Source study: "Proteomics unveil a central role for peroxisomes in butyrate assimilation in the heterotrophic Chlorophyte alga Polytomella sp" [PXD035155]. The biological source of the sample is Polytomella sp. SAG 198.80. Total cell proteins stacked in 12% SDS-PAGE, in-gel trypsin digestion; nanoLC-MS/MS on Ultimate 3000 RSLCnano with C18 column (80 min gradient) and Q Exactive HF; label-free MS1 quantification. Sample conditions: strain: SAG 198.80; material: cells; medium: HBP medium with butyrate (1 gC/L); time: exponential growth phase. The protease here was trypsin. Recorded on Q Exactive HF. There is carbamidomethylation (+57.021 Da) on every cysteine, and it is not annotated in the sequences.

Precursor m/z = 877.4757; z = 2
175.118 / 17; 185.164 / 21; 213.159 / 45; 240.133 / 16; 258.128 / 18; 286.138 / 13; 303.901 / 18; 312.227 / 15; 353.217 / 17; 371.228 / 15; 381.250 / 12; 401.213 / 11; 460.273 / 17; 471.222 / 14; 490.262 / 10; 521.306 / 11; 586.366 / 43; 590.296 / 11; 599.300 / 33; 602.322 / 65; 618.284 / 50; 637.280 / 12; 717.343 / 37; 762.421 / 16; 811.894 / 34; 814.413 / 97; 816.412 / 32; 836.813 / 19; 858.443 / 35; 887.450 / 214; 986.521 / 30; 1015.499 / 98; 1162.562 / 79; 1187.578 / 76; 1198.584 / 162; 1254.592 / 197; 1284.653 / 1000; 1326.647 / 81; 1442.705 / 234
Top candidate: VLVSAPSNVAVDQLADR
Confidence: confident
Monoisotopic mass: 1752.9370 Da
Error: -0.1 ppm
Matched intensity: 62%
Cleavages seen: 10 of 16
From protein: Upf1 domain-containing protein (PPAR00522_LOCUS6496, A0A7S0YDA7)
Residues: 555-571
Measured neutral mass: 1752.937 Da
Order not shown by the fragments: V1-L2, S4-A5, S7-N8, Q13-D16
Peaks accounted for: y1 (175.12), y5 (602.32), y6 (717.34), y7 (816.41), y8 (887.45), y9 (986.52), y11 (1187.58), y12 (1284.65), y14 (1442.71), b2 (213.16), b3 (312.23), b4-H2O (381.25), a2 (185.16), internal AVD (286.14), internal LVSA (371.23)